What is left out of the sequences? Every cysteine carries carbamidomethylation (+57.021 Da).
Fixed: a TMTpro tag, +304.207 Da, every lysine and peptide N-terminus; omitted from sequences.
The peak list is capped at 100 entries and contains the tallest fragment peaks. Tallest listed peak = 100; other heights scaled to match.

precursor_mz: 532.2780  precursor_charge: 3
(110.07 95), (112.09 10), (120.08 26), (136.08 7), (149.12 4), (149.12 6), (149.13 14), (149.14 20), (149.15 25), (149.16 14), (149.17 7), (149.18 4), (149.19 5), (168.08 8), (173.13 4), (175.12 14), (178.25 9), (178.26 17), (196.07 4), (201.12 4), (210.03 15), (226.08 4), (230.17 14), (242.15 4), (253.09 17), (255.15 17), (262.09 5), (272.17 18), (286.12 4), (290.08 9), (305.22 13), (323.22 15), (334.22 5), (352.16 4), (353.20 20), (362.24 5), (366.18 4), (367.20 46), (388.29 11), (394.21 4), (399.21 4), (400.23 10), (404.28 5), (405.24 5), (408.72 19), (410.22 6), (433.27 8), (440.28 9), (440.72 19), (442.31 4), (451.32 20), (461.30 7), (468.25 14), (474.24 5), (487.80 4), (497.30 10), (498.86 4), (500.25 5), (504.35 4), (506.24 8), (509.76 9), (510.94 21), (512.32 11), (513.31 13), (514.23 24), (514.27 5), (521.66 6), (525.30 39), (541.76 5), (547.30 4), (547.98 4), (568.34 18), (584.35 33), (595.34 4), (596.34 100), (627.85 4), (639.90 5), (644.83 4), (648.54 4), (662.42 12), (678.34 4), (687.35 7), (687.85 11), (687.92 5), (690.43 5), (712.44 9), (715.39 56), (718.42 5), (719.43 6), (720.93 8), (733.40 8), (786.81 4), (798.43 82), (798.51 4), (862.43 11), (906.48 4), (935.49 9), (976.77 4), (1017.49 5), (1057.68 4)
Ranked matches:
* GYAHM[Oxidation]MAIQPR - 0.99
PTMs: oxidation on M5
Chemical formula: C63[13C]7H112N18[15N]2O18S2
Precursor error: +2.6 ppm
Explained intensity: 54%
Backbone bonds with an ion: 10 of 10
Organism: Mus musculus
Order not fixed by the main ion series: none
Labelled peaks: 110.07 = Imm-H, 112.09 = Imm-R-NH3, 136.08 = Imm-Y, 175.12 = y1, 242.15 = internal IQ, 255.15 = y2-NH3, 272.17 = y2, 305.22 = intact tag, 362.24 = b1, 367.20 = b4^2, 400.23 = y3, 440.72 = b5^2, 468.25 = y8-CH4SO^2, 497.30 = a2, 500.25 = y8^2, 506.24 = b6^2, 510.94 = prec-CH4SO^3, 513.31 = y4, 525.30 = b2, 541.76 = b7^2, 568.34 = a3, 584.35 = y5, 596.34 = b3, 715.39 = y6, 733.40 = b4, 798.43 = y7-CH4SO, 862.43 = y7, 935.49 = y8-CH4SO

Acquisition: Material from Mus musculus was analysed. The sample: material: heart. Digestion: trypsin. These are HCD spectra acquired on Orbitrap Fusion Lumos.